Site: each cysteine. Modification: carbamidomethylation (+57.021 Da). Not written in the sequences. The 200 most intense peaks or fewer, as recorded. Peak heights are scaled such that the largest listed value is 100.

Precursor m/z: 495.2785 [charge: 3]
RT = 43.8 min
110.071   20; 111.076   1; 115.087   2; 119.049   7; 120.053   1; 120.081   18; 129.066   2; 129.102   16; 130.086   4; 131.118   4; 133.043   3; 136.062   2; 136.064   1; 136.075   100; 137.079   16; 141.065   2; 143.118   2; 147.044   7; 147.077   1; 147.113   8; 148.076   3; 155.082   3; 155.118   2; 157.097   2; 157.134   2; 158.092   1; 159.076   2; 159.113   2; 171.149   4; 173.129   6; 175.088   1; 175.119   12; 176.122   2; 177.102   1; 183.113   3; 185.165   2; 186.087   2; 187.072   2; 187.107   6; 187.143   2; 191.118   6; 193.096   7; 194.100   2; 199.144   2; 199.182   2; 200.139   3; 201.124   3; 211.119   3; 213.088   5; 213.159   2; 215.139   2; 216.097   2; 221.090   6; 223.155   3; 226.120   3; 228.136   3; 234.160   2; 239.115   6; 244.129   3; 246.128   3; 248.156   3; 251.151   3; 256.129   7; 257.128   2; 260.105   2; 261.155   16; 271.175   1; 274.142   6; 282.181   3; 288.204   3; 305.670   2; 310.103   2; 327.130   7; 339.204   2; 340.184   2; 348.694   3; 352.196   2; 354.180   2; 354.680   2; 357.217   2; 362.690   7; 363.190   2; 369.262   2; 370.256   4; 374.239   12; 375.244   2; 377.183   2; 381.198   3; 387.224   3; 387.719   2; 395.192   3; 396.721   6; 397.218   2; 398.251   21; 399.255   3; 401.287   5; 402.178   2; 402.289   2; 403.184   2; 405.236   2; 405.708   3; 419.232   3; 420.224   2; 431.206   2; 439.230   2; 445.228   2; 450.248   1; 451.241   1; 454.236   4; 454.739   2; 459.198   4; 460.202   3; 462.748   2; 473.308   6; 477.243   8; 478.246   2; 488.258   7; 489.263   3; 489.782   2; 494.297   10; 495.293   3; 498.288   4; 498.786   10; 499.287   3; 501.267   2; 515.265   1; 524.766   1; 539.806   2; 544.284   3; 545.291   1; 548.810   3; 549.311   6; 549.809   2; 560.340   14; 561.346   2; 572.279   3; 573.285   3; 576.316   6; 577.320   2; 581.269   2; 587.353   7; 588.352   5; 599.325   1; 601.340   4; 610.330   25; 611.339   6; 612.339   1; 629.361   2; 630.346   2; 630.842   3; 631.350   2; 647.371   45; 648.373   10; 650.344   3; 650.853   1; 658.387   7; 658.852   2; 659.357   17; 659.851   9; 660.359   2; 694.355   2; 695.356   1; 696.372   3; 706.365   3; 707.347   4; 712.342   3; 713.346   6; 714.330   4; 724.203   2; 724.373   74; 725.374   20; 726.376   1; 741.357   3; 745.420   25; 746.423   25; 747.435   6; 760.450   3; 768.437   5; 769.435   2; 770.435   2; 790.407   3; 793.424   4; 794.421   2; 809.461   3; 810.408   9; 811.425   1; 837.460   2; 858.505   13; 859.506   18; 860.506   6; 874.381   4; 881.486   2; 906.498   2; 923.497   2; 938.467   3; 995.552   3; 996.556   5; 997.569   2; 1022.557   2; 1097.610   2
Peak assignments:
129.10 → y1-H2O
130.09 → y1-NH3
147.11 → y1
191.12 → b4-NH3^2
211.12 → b2-NH3
244.13 → y2-NH3
248.16 → b5^2
261.16 → y2
305.67 → b6^2
327.13 → internal-PDN
354.18 → b7-NH3^2
357.22 → y3-NH3
362.69 → b7^2
363.19 → b7^2 isotope
370.26 → a4
374.24 → y3
375.24 → y3 isotope
387.22 → internal-ISSV
398.25 → b4
399.26 → b4 isotope
419.23 → b8^2
454.24 → b9-NH3^2
454.74 → b9-NH3^2 isotope
462.75 → b9^2
473.31 → y4
560.34 → y5
561.35 → y5 isotope
610.33 → b6
611.34 → b6 isotope
612.34 → b6 2nd isotope
629.36 → y6-H2O
630.35 → y6-NH3
647.37 → y6
648.37 → y6 isotope
706.37 → b7-H2O
707.35 → b7-NH3
724.37 → b7
725.37 → b7 isotope
726.38 → b7 2nd isotope
760.45 → y7
809.46 → a8
837.46 → b8
Possible sequences:
1. ARGLPDNISSVLNK - 99%
Molecular formula: C63H110N20O21
Precursor mass error: -1.2 ppm
Share of listed intensity explained: 33%
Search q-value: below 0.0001
Neutral mass: 1482.814 Da
Looks chimeric with: YGYTHLSAGELLR (3+, m/z 493.92): y1 175.12, b2 221.09, y2 288.20, y3 401.29, y5 587.35, y6 658.39, y7 745.42, y8 858.51

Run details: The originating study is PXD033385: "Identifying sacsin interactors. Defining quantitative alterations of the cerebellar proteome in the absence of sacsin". The study's record names Homo sapiens and Mus musculus. The digest was prepared with trypsin. Note that fragmentation was by HCD.